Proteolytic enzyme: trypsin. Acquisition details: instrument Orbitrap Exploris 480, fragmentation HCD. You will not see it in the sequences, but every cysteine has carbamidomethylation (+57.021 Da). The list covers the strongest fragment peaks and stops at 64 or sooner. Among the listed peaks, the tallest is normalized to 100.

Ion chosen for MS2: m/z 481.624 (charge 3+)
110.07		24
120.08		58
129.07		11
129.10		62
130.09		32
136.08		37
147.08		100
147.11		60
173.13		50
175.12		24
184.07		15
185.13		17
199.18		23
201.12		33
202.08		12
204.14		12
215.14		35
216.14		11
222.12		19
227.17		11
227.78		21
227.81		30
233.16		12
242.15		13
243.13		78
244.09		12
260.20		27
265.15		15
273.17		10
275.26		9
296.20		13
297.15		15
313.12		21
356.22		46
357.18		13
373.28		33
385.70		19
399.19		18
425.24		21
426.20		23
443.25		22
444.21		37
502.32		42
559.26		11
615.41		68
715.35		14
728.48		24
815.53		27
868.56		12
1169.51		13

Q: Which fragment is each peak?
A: {"147.11": "y1 +K", "260.20": "y2 +L", "373.28": "y3 +L", "502.32": "y4 +E", "615.41": "y5 +L", "728.48": "y6 +L", "815.53": "y7 +S", "243.13": "b2 +IE", "357.18": "b3 +N", "444.21": "b4 +S", "129.10": "y1-18", "130.09": "y1-17", "868.56": "y8-18", "426.20": "b4-18", "215.14": "a2", "356.22": "internal LLE", "443.25": "internal SLLE", "216.14": "a2 iso1"}

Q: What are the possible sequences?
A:
  IENSLASLLELLK - strong, 90%

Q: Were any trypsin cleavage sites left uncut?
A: The peptide contains none.

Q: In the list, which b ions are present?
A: b2, b3 and b4.

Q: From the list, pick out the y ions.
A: y1, y2, y3, y4, y5, y6 and y7.

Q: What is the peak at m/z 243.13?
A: What appears at m/z 243.13 is b2, namely the first 2 residues (IE), charge 1+.